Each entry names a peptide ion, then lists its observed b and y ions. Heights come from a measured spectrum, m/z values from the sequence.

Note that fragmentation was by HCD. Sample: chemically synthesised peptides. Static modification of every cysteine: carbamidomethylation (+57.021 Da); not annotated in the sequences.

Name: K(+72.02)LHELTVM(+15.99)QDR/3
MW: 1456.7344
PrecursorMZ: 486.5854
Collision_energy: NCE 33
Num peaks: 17
175.1190 55 y1
283.1236 6 y4++
290.1459 17 y2
290.6581 9 b4++
314.2074 35 b2
332.6578 8 y5++
347.2001 10 b5++
397.7240 9 b6++
418.2045 67 y3
451.2664 44 b3
565.2399 100 y4
580.3090 61 b4
664.3083 21 y5
693.3930 40 b5
765.3560 10 y6
794.4407 33 b6
893.5091 6 b7

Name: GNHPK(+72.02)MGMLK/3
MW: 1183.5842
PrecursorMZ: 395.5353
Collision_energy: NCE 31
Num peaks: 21
130.6021 2 y2++
147.1128 82 y1
172.0717 2 b2
196.1223 4 y3++
260.1969 48 y2
290.1533 7 y5++
303.6534 20 b5++
309.1306 45 b3
390.2113 6 y6++
391.2374 16 y3
406.1833 36 b4
438.7377 10 y7++
448.2588 100 y4
507.2672 9 y8++
564.2886 2 y9++
579.2993 41 y5
606.2994 24 b5
737.3399 6 b6
779.4154 6 y6
876.4681 21 y7
925.4019 4 b8

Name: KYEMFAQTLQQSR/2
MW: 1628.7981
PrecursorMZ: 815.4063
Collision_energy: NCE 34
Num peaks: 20
175.1190 28 y1
262.1510 7 y2
292.1656 19 b2
390.2096 15 y3
421.2082 18 b3
518.2681 16 y4
552.2487 9 b4
631.3522 22 y5
699.3171 11 b5
732.3999 44 y6
770.3542 6 b6
860.4584 52 y7
898.4128 5 b7
931.4955 100 y8
999.4604 6 b8
1078.5640 81 y9
1112.5444 3 b9
1209.6045 63 y10
1338.6471 81 y11
1501.7104 55 y12

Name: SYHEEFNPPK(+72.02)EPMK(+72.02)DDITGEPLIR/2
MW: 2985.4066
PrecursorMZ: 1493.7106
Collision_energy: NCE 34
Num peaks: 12
175.1190 26 y1
388.1616 100 b3
498.3398 62 y4
517.2042 65 b4
646.2467 88 b5
793.3151 38 b6
898.5356 32 y8
907.3581 50 b7
1013.5626 23 y9
1040.5352 39 y17++
1128.5895 15 y10
1556.7988 66 y13

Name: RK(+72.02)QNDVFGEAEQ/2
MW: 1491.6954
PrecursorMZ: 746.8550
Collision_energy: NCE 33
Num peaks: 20
147.0764 77 y1
276.1190 12 y2
347.1561 10 y3
357.2245 5 b2
407.2143 6 b6++
476.1987 2 y4
480.7485 4 b7++
485.2831 5 b3
509.2592 15 b8++
533.2202 3 y5
573.7805 4 b9++
599.3260 7 b4
680.2886 8 y6
714.3529 100 b5
813.4213 85 b6
960.4897 62 b7
1017.5112 37 b8
1146.5538 95 b9
1217.5909 40 b10
1346.6335 53 b11

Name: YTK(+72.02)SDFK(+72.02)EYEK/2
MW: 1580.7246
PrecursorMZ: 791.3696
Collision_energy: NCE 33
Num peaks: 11
147.1128 100 y1
265.1183 12 b2
439.2187 14 y3
552.2664 10 b4
568.2613 26 y4
659.3141 10 y9++
768.3774 23 y5
915.4458 15 y6
1030.4728 22 y7
1117.5048 67 y8
1317.6208 26 y9

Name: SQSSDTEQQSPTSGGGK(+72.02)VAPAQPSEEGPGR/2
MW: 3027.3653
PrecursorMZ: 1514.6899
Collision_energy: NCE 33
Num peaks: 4
386.2146 29 y4
828.3846 85 y8
1124.5331 100 y11
1195.5702 58 y12

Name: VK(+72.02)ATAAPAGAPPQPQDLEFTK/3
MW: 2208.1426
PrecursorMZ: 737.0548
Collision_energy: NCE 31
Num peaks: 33
147.1128 42 y1
248.1605 11 y2
272.1605 9 b5++
300.1918 7 b2
307.6790 3 b6++
356.2054 20 b7++
371.2289 12 b3
391.7240 10 b8++
395.2289 7 y3
420.2347 14 b9++
455.7533 2 b10++
472.2766 5 b4
489.2505 4 y8++
504.2797 3 b11++
524.2715 5 y4
601.8062 2 y10++
614.3508 18 b6
637.3555 5 y5
650.3326 100 y11++
714.3619 1 y13++
729.3910 2 b15++
752.3825 1 y6
839.4622 7 b9
869.4440 1 y17++
880.4411 1 y7
910.4993 11 b10
977.4938 29 y8
1007.5520 2 b11
1055.5444 1 y20++
1105.5524 3 y9
1202.6052 25 y10
1299.6580 22 y11
1370.6951 2 y12

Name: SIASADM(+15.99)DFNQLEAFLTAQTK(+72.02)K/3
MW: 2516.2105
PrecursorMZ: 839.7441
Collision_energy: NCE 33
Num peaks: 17
147.1128 58 y1
201.1234 71 b2
272.1605 36 b3
347.2289 25 y2
359.1925 13 b4
430.2296 9 b5
448.2766 37 y3
576.3351 25 y4
647.3723 43 y5
748.4199 100 y6
807.3189 10 b8
861.5040 66 y7
1008.5724 51 y8
1079.6095 35 y9
1196.4888 40 b11
1208.6521 43 y10
1321.7362 20 y11

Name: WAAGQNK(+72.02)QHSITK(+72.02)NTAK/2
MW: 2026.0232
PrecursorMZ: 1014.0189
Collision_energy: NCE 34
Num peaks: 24
147.1128 50 y1
218.1499 55 y2
258.1237 100 b2
319.1976 58 y3
329.1608 32 b3
433.2405 73 y4
514.2408 16 b5
628.2838 10 b6
633.3566 36 y5
734.4043 75 y6
828.3999 20 b7
847.4883 30 y7
849.9421 29 y14++
885.4607 24 y15++
920.9792 18 y16++
934.5204 82 y8
1071.5793 87 y9
1093.5173 23 b9
1180.5494 17 b10
1199.6378 35 y10
1293.6334 12 b11
1394.6812 15 b12
1399.7540 23 y11
1513.7969 23 y12

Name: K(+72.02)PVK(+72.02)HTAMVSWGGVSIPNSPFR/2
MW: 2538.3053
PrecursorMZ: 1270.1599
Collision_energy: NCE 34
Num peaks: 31
175.1190 16 y1
298.1761 21 b2
397.2445 100 b3
419.2401 10 y3
506.2722 10 y4
597.3607 30 b4
717.3679 83 y6
734.4196 25 b5
830.4519 11 y7
835.4672 15 b6
906.5043 16 b7
917.4839 19 y8
1016.5524 5 y9
1037.5448 20 b8
1072.0413 7 y19++
1073.5739 15 y10
1130.5953 39 y11
1136.6133 17 b9
1170.1019 4 y21++
1223.6453 3 b10
1316.6746 24 y12
1403.7067 60 y13
1409.7246 4 b11
1502.7750 28 y14
1622.8359 5 b14
1633.8156 26 y15
1704.8527 32 y16
1709.8679 4 b15
1805.9003 38 y17
1822.9520 5 b16
1942.9592 29 y18

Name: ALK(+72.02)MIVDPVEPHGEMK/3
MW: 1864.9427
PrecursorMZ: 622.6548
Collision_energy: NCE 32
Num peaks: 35
147.1128 14 y1
185.1284 29 b2
278.1533 20 y2
301.1418 5 y5++
315.1882 3 b5++
349.6682 18 y6++
364.7224 1 b6++
385.2445 100 b3
407.1959 2 y3
422.2359 3 b7++
463.7237 5 y8++
464.2173 18 y4
470.7622 7 b8++
512.2501 93 y9++
516.2850 23 b4
569.7635 9 y10++
601.2762 22 y5
619.2977 7 y11++
629.3691 18 b5
675.8397 4 y12++
698.3290 95 y6
728.4375 6 b6
741.3600 3 y13++
794.9056 1 b14++
827.3716 39 y7
841.4180 2 y14++
843.4645 7 b7
860.4258 4 b15++
926.4400 12 y8
940.5172 1 b8
1023.4928 65 y9
1039.5856 1 b9
1138.5198 36 y10
1237.5881 16 y11
1350.6722 6 y12